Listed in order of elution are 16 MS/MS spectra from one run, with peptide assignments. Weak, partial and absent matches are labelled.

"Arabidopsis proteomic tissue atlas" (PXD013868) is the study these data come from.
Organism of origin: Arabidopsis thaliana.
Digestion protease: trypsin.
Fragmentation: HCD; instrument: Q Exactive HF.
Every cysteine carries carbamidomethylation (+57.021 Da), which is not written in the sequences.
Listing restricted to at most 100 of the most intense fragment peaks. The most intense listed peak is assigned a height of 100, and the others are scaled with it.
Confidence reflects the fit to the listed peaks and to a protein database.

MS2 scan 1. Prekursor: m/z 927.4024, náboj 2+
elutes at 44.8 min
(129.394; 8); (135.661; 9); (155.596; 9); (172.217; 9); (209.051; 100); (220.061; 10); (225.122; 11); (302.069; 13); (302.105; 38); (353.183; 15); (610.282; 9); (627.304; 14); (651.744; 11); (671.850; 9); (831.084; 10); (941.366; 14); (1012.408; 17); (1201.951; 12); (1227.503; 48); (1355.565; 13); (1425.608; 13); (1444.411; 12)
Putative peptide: ELQQQGSAATEM[+15.9949]EMER
Posterior probability: 0.45
Next best: ELQQQGSAATEMEM[+15.9949]ER 0.45
These differ only in where the modification sits.
Measured neutral mass: 1852.790 Da
Ions assigned (first sequence):
- 225.122: b2-18
- 353.183: b3-18
- 610.282: b5-17
- 627.304: b5
- 941.366: y7
- 1012.408: y8
- 1227.503: y11
- 1355.565: y12

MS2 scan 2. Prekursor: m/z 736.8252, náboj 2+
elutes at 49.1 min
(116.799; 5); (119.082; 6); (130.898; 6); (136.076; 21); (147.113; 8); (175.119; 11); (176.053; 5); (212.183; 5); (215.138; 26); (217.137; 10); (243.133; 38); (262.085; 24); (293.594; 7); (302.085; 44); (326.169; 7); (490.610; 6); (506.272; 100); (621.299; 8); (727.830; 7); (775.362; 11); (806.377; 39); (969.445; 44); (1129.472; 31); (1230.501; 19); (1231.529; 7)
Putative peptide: LETCYANDPYAR
Posterior probability: 0.99
Share of listed intensity explained: 72%; Cleavages seen: 7 of 11; Measured neutral mass: 1471.636 Da; Order not fixed by the main ion series: L1-E2, A6-N7, P9-A11
Ions assigned:
- 136.076: immonium Y
- 175.119: y1
- 215.138: a2
- 243.133: b2
- 262.085: TC internal
- 326.169: b3-18
- 506.272: y4
- 621.299: y5
- 727.830: parent-18^2
- 806.377: y7
- 969.445: y8
- 1129.472: y9

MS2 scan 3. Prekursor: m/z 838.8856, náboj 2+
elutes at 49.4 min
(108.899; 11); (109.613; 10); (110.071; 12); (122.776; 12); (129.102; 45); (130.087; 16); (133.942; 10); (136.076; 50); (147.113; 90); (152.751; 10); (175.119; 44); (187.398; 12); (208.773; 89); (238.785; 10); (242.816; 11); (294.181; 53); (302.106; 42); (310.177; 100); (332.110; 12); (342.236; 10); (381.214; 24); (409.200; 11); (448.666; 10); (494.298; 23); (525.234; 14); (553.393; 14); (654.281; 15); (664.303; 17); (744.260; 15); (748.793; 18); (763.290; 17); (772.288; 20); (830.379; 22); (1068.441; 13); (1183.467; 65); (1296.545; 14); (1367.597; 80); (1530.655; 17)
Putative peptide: RYTENGMSEDLAYK
Posterior probability: 0.90
Share of listed intensity explained: 55%; Cleavages seen: 6 of 13; Measured neutral mass: 1675.757 Da; Order not fixed by the main ion series: R1-N5, G6-E9
Ions assigned:
- 129.102: y1-18
- 130.087: y1-17
- 136.076: immonium Y
- 147.113: y1
- 310.177: y2
- 332.110: SED internal
- 381.214: y3
- 494.298: y4
- 664.303: b5
- 830.379: parent-17^2
- 1068.441: b9
- 1183.467: b10
- 1296.545: b11
- 1367.597: b12
- 1530.655: b13

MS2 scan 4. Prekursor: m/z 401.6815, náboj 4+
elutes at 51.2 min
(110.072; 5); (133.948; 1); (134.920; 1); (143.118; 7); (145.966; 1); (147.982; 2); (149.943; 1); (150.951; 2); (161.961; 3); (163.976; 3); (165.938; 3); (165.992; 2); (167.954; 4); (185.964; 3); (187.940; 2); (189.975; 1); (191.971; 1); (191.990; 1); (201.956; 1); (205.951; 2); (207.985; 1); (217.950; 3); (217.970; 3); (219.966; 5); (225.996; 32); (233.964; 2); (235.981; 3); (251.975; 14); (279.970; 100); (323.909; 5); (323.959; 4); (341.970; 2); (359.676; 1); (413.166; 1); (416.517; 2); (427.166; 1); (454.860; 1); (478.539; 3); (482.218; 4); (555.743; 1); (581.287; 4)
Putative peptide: GLADHDNYHVFCR
Posterior probability: 0.90
Share of listed intensity explained: 12%; Cleavages seen: 7 of 12; Measured neutral mass: 1602.697 Da; Order not fixed by the main ion series: G1-L2, D6-Y8, F11-R13
Ions assigned:
- 110.072: immonium H
- 143.118: a2
- 359.676: y5^2
- 416.517: y9^3
- 454.860: y10^3
- 478.539: y11^3
- 482.218: y3
- 555.743: y8^2
- 581.287: y4

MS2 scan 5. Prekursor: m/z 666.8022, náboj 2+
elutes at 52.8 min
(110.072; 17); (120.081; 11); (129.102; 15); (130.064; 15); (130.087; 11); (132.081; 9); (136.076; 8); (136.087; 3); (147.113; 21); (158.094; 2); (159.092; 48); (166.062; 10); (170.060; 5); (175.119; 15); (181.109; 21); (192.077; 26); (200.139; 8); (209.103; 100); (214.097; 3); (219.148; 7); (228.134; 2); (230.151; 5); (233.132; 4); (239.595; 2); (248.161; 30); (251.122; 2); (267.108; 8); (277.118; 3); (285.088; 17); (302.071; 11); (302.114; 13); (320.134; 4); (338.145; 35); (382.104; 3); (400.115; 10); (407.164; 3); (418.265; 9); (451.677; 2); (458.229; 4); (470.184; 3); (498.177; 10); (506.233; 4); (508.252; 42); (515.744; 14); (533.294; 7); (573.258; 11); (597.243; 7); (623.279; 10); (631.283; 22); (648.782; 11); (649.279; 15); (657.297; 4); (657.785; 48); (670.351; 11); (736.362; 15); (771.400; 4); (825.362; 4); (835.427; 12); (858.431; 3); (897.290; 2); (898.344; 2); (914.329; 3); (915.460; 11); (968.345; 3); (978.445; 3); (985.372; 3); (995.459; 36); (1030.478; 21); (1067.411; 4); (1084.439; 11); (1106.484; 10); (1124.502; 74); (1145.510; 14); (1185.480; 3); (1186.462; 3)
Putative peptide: AHECVIDGFER
Posterior probability: 0.99
Share of listed intensity explained: 47%; Cleavages seen: 8 of 10; Measured neutral mass: 1331.590 Da; Order not fixed by the main ion series: G8-E10
Ions assigned:
- 110.072: immonium H
- 120.081: immonium F
- 158.094: y1-17
- 175.119: y1
- 181.109: a2
- 209.103: b2
- 267.108: HE internal
- 277.118: FE internal
- 320.134: b3-18
- 338.145: b3
- 470.184: a4
- 498.177: b4
- 508.252: y4
- 597.243: b5
- 623.279: y5
- 631.283: y10^2
- 736.362: y6
- 825.362: b7
- 835.427: y7
- 978.445: y8-17
- 995.459: y8
- 1106.484: y9-18
- 1124.502: y9

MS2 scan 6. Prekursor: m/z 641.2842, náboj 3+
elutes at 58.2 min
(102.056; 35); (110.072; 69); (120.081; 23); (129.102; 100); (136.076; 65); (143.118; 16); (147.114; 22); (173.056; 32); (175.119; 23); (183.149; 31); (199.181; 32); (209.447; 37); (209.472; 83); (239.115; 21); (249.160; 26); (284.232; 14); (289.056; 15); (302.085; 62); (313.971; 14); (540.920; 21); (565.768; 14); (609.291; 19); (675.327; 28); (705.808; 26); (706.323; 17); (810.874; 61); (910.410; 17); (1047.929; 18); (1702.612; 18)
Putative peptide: DGEPISEHFM[+15.9949]GPPYSSR
Posterior probability: 0.90
Share of listed intensity explained: 41%; Cleavages seen: 6 of 16; Measured neutral mass: 1920.831 Da; Order not fixed by the main ion series: D1-G2, P4-F9, M10-P12, Y14-S16
Ions assigned:
- 102.056: immonium E
- 110.072: immonium H
- 120.081: immonium F
- 136.076: immonium Y
- 173.056: b2
- 175.119: y1
- 540.920: y14^3
- 609.291: y5
- 705.808: b13^2
- 810.874: y14^2
- 910.410: y8

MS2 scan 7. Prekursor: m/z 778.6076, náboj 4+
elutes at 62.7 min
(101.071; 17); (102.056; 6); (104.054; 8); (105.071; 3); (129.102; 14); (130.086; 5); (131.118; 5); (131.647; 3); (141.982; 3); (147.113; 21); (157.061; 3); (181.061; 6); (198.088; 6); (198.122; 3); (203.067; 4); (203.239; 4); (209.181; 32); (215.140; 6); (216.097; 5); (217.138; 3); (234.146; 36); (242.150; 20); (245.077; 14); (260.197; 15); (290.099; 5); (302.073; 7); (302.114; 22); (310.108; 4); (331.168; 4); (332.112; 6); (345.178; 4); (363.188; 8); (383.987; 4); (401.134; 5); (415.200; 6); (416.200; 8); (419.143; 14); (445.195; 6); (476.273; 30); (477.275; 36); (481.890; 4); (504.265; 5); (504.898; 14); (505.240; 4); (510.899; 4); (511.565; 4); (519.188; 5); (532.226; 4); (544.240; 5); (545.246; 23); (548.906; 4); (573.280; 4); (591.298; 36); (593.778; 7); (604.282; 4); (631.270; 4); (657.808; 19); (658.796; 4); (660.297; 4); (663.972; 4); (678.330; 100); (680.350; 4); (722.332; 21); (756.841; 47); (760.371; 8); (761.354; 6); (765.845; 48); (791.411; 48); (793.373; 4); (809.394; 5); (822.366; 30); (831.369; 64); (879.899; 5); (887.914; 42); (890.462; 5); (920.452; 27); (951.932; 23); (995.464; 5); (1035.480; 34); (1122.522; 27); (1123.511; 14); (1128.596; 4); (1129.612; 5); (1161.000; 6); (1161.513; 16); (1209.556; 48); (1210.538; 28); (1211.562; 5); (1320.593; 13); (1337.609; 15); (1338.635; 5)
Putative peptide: KQEM[+15.9949]HSLTSQQESMIQSSDEISSDEIK
Posterior probability: 0.99
Share of listed intensity explained: 66%; Cleavages seen: 16 of 26; Measured neutral mass: 3110.401 Da; Order not fixed by the main ion series: K1-Q10, D24-E25
Ions assigned:
- 101.071: immonium Q
- 102.056: immonium E
- 104.054: immonium M
- 129.102: y1-18
- 130.086: y1-17
- 147.113: y1
- 198.088: SQ-18 internal
- 203.067: SD internal
- 215.140: LT internal
- 216.097: SQ internal
- 242.150: IQ internal
- 245.077: DE internal
- 260.197: y2
- 290.099: SSD internal
- 419.143: SSDE internal
- 445.195: SDEI internal
- 481.890: b12^3
- 504.265: y4
- 510.899: b13^3
- 573.280: y5-18
- 591.298: y5
- 593.778: b10^2
- 657.808: b11^2
- 660.297: y12-18^2
- 663.972: b17^3
- 678.330: y6
- 722.332: b12^2
- 756.841: b13-18^2
- 765.845: b13^2
- 791.411: y7
- 822.366: b14-18^2
- 831.369: b14^2
- 887.914: b15^2
- 920.452: y8
- 951.932: b16^2
- 995.464: b17^2
- 1035.480: y9
- 1122.522: y10
- 1161.000: b20^2
- 1209.556: y11
- 1320.593: y12-17
- 1337.609: y12

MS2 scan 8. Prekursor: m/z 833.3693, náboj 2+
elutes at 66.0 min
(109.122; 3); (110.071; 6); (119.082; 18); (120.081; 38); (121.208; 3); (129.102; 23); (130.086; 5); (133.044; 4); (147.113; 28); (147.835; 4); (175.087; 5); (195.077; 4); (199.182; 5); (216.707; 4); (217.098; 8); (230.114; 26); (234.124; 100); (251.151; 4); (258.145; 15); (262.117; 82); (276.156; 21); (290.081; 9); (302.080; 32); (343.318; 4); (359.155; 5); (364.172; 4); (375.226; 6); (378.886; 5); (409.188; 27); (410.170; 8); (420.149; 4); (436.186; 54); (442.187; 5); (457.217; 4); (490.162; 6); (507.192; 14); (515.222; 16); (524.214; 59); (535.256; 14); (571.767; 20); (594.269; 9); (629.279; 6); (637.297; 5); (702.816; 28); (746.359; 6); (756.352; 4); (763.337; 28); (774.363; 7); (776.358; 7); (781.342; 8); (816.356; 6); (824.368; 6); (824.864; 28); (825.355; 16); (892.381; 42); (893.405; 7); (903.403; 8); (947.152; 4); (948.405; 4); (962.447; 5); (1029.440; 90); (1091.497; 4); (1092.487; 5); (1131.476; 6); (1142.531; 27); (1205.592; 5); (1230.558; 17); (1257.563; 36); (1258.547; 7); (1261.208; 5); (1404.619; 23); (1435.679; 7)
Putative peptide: NFFDIHENNVCEK
Posterior probability: 0.99
Share of listed intensity explained: 79%; Cleavages seen: 11 of 12; Measured neutral mass: 1664.724 Da; Order not fixed by the main ion series: none
Ions assigned:
- 110.071: immonium H
- 120.081: immonium F
- 129.102: y1-18
- 130.086: y1-17
- 133.044: immonium C(cam)
- 147.113: y1
- 234.124: a2
- 251.151: IH internal
- 258.145: y2-18
- 262.117: b2
- 276.156: y2
- 290.081: CE internal
- 409.188: b3
- 410.170: FFD internal
- 436.186: y3
- 507.192: b4-17
- 515.222: y8^2
- 524.214: b4
- 535.256: y4
- 571.767: y9^2
- 629.279: y10^2
- 637.297: b5
- 702.816: y11^2
- 746.359: a6
- 756.352: b6-18
- 763.337: y6
- 774.363: b6
- 776.358: y12^2
- 824.368: parent-18^2
- 824.864: parent-17^2
- 892.381: y7
- 903.403: b7
- 1029.440: y8
- 1131.476: b9
- 1142.531: y9
- 1230.558: b10
- 1257.563: y10
- 1404.619: y11

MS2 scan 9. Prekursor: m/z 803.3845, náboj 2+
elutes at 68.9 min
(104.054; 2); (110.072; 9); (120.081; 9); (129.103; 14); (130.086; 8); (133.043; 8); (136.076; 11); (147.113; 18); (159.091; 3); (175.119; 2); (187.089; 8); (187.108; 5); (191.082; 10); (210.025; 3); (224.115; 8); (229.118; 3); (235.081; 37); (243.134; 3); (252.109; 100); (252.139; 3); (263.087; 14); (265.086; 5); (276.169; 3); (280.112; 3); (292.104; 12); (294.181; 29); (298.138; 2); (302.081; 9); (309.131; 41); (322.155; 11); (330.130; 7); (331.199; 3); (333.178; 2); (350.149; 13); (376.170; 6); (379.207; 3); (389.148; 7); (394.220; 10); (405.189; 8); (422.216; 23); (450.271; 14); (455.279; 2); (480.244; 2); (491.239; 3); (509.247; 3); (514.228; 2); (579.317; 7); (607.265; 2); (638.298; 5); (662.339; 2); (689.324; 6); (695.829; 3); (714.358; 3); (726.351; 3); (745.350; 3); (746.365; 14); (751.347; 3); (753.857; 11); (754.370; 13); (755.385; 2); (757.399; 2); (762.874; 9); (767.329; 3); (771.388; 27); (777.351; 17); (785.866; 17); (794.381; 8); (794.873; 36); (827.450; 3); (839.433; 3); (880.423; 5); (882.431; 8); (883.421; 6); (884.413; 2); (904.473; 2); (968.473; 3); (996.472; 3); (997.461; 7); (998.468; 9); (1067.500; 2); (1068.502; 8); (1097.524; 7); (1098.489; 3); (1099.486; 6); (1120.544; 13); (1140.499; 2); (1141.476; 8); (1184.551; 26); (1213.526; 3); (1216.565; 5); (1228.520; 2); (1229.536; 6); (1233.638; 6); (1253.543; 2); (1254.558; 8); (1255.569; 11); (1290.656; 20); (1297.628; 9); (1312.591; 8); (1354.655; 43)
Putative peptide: NHGISEELM[+15.9949]EGVFK
Posterior probability: 0.99
Share of listed intensity explained: 63%; Cleavages seen: 13 of 13; Measured neutral mass: 1604.754 Da; Order not fixed by the main ion series: none
Ions assigned:
- 104.054: immonium M
- 110.072: immonium H
- 120.081: immonium F
- 129.103: y1-18
- 130.086: y1-17
- 147.113: y1
- 224.115: a2
- 235.081: b2-17
- 243.134: EL internal
- 252.109: b2
- 276.169: y2-18
- 292.104: b3-17
- 294.181: y2
- 309.131: b3
- 394.220: a4
- 405.189: b4-17
- 422.216: b4
- 450.271: y4
- 491.239: b5-18
- 509.247: b5
- 514.228: b9^2
- 579.317: y5
- 607.265: b11^2
- 638.298: b6
- 714.358: y13-64^2
- 726.351: y6
- 746.365: y13^2
- 767.329: b7
- 771.388: parent-64^2
- 794.381: parent-18^2
- 794.873: parent-17^2
- 839.433: y7
- 880.423: b8
- 904.473: y8-64
- 968.473: y8
- 1097.524: y9
- 1184.551: y10
- 1213.526: b11
- 1233.638: y11-64
- 1290.656: y12-64
- 1297.628: y11
- 1312.591: b12
- 1354.655: y12

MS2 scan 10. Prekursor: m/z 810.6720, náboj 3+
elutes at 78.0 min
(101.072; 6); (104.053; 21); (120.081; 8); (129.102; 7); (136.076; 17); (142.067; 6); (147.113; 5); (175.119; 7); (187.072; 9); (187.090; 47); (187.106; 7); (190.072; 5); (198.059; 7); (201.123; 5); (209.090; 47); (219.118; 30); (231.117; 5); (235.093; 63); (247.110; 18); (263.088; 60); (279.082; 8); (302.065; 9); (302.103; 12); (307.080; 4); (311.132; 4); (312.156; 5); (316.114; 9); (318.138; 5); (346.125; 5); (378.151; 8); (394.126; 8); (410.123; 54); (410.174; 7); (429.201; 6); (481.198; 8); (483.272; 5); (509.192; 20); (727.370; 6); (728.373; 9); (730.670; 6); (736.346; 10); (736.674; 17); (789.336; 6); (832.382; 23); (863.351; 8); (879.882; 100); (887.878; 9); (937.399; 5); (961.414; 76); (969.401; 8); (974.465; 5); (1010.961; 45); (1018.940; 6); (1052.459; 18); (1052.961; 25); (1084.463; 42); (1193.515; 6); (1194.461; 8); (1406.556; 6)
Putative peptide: MMM[+15.9949]VYPVRPDSEDCSFYMR
Posterior probability: 0.90
Share of listed intensity explained: 62%; Cleavages seen: 7 of 18; Measured neutral mass: 2428.994 Da; Order not fixed by the main ion series: P6-D10, S11-D13, C14-M18
Ions assigned:
- 104.053: immonium M
- 120.081: immonium F
- 136.076: immonium Y
- 175.119: y1
- 219.118: M[+15.9949]V-28 internal
- 235.093: a2
- 247.110: M[+15.9949]V internal
- 263.088: b2
- 279.082: MM[+15.9949] internal
- 346.125: b3-64
- 378.151: MM[+15.9949]V internal
- 410.123: b3
- 410.174: M[+15.9949]VY internal
- 481.198: a4
- 509.192: b4
- 789.336: parent-64^3
- 863.351: y6
- 879.882: y14^2
- 961.414: y15^2
- 1010.961: y16^2
- 1084.463: y17^2
- 1194.461: y9

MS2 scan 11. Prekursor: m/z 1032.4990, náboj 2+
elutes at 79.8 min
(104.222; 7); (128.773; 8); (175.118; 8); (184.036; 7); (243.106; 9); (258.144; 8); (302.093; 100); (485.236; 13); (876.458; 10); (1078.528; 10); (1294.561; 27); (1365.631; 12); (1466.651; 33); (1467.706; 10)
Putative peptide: LNQELTASESDGPVSDVFR
Posterior probability: 0.90
Share of listed intensity explained: 33%; Cleavages seen: 6 of 18; Measured neutral mass: 2062.983 Da; Order not fixed by the main ion series: L1-E4, A7-E9, S10-D11, G12-F18
Ions assigned:
- 175.118: y1
- 485.236: b4
- 876.458: y8
- 1078.528: y10
- 1365.631: y13
- 1466.651: y14

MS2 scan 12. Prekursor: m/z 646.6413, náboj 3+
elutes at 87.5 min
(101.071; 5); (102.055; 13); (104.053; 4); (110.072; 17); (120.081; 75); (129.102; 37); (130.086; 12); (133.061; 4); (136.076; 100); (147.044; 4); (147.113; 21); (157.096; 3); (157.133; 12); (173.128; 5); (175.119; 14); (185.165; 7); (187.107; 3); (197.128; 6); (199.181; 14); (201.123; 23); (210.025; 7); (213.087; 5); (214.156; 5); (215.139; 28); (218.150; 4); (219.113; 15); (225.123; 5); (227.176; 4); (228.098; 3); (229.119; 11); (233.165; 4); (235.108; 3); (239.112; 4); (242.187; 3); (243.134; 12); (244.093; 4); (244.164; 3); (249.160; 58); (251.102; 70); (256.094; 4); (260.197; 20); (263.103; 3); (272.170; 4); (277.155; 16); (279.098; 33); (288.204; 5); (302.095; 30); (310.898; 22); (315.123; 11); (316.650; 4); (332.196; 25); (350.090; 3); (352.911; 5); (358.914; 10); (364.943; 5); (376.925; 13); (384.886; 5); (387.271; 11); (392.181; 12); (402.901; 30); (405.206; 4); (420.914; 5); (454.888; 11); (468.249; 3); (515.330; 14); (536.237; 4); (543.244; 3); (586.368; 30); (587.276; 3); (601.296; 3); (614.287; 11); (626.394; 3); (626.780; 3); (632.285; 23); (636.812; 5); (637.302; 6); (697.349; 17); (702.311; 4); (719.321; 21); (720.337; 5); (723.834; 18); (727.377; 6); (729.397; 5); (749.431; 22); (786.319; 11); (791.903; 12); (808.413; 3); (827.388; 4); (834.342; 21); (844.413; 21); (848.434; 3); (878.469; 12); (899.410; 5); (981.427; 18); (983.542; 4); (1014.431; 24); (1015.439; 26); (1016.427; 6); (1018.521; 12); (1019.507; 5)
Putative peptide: DLKPENFLFDSPSDDAK
Posterior probability: 0.99
Share of listed intensity explained: 26%; Cleavages seen: 9 of 16; Measured neutral mass: 1936.902 Da; Order not fixed by the main ion series: D1-L2, K3-N6, P12-D15
Ions assigned:
- 102.055: immonium E
- 120.081: immonium F
- 129.102: y1-18
- 130.086: y1-17
- 147.113: y1
- 201.123: a2
- 218.150: y2
- 229.119: b2
- 316.650: y6^2
- 601.296: b10-18^2
- 614.287: y6-18
- 632.285: y6
- 697.349: b6
- 719.321: y7
- 827.388: b7-17
- 834.342: y8
- 844.413: b7
- 981.427: y9

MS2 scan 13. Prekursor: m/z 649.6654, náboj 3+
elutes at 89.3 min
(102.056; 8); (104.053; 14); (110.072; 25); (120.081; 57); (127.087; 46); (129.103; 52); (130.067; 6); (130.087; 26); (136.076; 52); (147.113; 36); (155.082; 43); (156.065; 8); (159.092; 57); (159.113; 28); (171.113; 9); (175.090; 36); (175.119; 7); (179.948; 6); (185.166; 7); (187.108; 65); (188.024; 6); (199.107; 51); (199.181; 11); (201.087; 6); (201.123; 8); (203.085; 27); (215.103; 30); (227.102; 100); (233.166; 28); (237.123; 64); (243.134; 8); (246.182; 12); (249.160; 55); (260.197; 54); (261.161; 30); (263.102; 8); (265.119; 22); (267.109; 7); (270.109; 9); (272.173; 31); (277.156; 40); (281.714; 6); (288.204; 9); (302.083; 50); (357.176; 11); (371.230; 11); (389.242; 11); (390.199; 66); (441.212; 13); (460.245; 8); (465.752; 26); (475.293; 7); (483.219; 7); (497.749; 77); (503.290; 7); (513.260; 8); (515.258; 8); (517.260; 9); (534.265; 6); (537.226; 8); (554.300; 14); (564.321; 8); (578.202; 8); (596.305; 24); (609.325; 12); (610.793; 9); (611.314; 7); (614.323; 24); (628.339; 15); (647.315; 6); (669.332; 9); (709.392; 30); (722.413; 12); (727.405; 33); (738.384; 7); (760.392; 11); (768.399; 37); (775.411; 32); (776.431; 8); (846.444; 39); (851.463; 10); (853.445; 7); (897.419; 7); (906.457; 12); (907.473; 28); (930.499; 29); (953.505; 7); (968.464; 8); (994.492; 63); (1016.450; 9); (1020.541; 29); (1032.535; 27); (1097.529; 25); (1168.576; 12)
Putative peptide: EKDAGILPEPEVDLFM[+15.9949]K
Posterior probability: 0.99
Share of listed intensity explained: 30%; Cleavages seen: 8 of 16; Measured neutral mass: 1945.974 Da; Order not fixed by the main ion series: E1-I6, P8-E9, P10-E11, F15-M16
Ions assigned:
- 102.056: a1
- 104.053: immonium M
- 120.081: immonium F
- 129.103: y1-18
- 130.087: y1-17
- 147.113: y1
- 357.176: DAGI internal
- 441.212: y3
- 465.752: y8-64^2
- 483.219: b5-18
- 497.749: y8^2
- 517.260: b10-17^2
- 554.300: y4
- 596.305: b6-18
- 610.793: y10^2
- 614.323: b6
- 669.332: y5
- 709.392: b7-18
- 727.405: b7
- 768.399: y6
- 930.499: y8-64
- 953.505: b9
- 994.492: y8
- 1032.535: b10-18

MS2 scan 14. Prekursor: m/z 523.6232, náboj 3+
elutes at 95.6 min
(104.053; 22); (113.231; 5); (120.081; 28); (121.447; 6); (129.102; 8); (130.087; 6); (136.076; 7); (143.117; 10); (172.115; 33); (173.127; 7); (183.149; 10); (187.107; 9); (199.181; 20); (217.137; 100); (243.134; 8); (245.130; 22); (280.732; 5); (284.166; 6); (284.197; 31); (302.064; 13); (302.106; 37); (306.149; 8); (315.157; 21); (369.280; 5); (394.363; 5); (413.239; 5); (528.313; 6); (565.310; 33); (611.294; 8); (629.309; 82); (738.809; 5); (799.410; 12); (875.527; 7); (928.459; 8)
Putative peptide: MILGLLEGIPTM[+15.9949]HK
Posterior probability: 0.90
Share of listed intensity explained: 64%; Cleavages seen: 6 of 13; Measured neutral mass: 1567.848 Da; Order not fixed by the main ion series: M1-I2, L3-L5, G8-I9, P10-M12, H13-K14
Ions assigned:
- 104.053: immonium M
- 129.102: y1-18
- 130.087: y1-17
- 217.137: a2
- 243.134: LE internal
- 245.130: b2
- 284.166: y2
- 284.197: ILG internal
- 306.149: y5-18^2
- 315.157: y5^2
- 413.239: GLLE internal
- 528.313: b5
- 565.310: y5-64
- 611.294: y5-18
- 629.309: y5
- 799.410: y7
- 928.459: y8

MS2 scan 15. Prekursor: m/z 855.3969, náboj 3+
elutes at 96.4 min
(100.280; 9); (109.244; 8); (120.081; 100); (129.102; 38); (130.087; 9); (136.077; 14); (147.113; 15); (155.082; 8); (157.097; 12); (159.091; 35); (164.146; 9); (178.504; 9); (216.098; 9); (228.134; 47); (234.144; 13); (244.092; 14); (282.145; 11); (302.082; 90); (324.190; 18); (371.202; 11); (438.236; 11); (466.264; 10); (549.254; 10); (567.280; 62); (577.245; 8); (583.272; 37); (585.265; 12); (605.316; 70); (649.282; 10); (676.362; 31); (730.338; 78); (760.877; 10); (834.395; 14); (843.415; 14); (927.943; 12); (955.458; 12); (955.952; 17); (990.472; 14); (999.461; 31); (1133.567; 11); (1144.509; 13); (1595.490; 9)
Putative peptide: [-17.0265]-QVLNESGWFNTGDTGWIAPHHSK
Posterior probability: 0.90
Share of listed intensity explained: 59%; Cleavages seen: 12 of 22; Measured neutral mass: 2563.169 Da; Order not fixed by the main ion series: Q1-L3, G7-W8, N10-D13, T14-I17, P19-H20
Ions assigned:
- 120.081: immonium F
- 129.102: y1-18
- 130.087: y1-17
- 147.113: y1
- 159.091: immonium W
- 216.098: NT internal
- 228.134: LN internal
- 234.144: y2
- 244.092: NE internal
- 324.190: b3
- 371.202: y3
- 438.236: b4
- 567.280: b5
- 605.316: y5
- 676.362: y6
- 760.877: y14^2
- 834.395: y15^2
- 955.952: y17^2
- 990.472: y18-18^2
- 999.461: y18^2
- 1133.567: y10

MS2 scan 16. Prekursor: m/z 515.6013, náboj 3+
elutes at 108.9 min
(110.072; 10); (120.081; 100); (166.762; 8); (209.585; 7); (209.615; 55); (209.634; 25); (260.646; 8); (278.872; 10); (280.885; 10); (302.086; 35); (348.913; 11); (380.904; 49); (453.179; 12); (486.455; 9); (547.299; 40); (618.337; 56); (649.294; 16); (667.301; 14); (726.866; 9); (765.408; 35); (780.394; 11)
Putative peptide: HDEALTLFAQMLR
Posterior probability: 0.90
Share of listed intensity explained: 56%; Cleavages seen: 5 of 12; Measured neutral mass: 1543.782 Da; Order not fixed by the main ion series: H1-A4, L5-T6, Q10-R13
Ions assigned:
- 110.072: immonium H
- 120.081: immonium F
- 453.179: b4
- 547.299: y4
- 618.337: y5
- 649.294: b6-18
- 667.301: b6
- 765.408: y6
- 780.394: b7